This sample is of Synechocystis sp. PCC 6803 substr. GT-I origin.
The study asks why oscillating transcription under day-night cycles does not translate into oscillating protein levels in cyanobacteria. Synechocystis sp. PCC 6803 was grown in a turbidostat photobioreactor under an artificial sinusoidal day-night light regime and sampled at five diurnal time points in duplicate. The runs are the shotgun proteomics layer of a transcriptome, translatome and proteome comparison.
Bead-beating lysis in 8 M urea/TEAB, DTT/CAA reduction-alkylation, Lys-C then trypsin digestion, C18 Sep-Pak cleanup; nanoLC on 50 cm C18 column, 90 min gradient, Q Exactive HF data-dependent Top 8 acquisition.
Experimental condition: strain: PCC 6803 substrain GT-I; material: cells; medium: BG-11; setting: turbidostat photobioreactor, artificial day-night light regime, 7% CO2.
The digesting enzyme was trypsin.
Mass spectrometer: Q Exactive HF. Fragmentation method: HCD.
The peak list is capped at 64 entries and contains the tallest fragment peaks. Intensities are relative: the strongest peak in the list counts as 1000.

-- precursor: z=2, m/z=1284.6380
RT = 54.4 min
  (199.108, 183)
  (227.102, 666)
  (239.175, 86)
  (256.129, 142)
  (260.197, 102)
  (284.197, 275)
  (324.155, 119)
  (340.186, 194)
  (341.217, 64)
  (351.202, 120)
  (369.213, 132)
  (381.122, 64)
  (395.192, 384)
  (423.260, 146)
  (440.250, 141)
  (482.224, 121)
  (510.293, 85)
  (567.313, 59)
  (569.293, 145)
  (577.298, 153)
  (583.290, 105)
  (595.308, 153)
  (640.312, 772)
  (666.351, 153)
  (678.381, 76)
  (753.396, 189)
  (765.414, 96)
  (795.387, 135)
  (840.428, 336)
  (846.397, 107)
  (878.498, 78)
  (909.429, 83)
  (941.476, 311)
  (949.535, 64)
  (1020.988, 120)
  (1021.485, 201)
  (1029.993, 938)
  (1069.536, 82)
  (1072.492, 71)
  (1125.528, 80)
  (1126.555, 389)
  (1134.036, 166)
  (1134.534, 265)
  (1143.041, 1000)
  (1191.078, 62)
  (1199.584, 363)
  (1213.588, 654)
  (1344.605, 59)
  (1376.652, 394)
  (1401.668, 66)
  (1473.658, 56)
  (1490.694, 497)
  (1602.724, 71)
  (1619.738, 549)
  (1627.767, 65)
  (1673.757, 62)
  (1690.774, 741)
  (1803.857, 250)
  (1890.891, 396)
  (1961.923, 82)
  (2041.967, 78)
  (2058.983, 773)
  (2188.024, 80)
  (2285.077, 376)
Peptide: AVLPEPASLAENYSGQTSIGC(cam)YIK
Est. probability: 0.99
Close rivals: none close
Chemical formula: C113H178N28O38S
Monoisotopic mass: 2567.2578 Da
Precursor mass error: +1.4 ppm
Intensity explained: 91%
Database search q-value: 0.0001
Protein match: Carboxyaminopropylagmatine dehydrogenase (slr0049, Q55131)
Position in protein: 286-309
Fragment matches: 199.108 = PE-CO internal, 227.102 = PE internal, 256.129 = PAS internal, 260.197 = y2, 284.197 = b3, 324.155 = PEP internal, 340.186 = LPE internal, 369.213 = PASL internal, 381.122 = GC(cam)Y internal, 395.192 = PEPA internal, 423.260 = y3, 440.250 = PASLA internal, 482.224 = PEPAS internal, 510.293 = b5, 569.293 = PASLAE internal, 583.290 = y4, 595.308 = PEPASL internal, 640.312 = y5, 678.381 = b7, 753.396 = y6, 765.414 = b8, 840.428 = y7, 878.498 = b9, 941.476 = y8, 949.535 = b10, 1020.988 = y19-H2O(2+), 1021.485 = y19-NH3(2+), 1029.993 = y19(2+), 1069.536 = y9, 1126.555 = y10, 1134.036 = y21-H2O(2+), 1134.534 = y21-NH3(2+), 1143.041 = y21(2+), 1191.078 = y22-NH3(2+), 1199.584 = y22(2+), 1213.588 = y11, 1376.652 = y12, 1473.658 = y13-NH3, 1490.694 = y13, 1602.724 = y14-NH3, 1619.738 = y14, 1673.757 = y15-NH3, 1690.774 = y15, 1803.857 = y16, 1890.891 = y17, 1961.923 = y18, 2041.967 = y19-NH3, 2058.983 = y19, 2188.024 = y20, 2285.077 = y21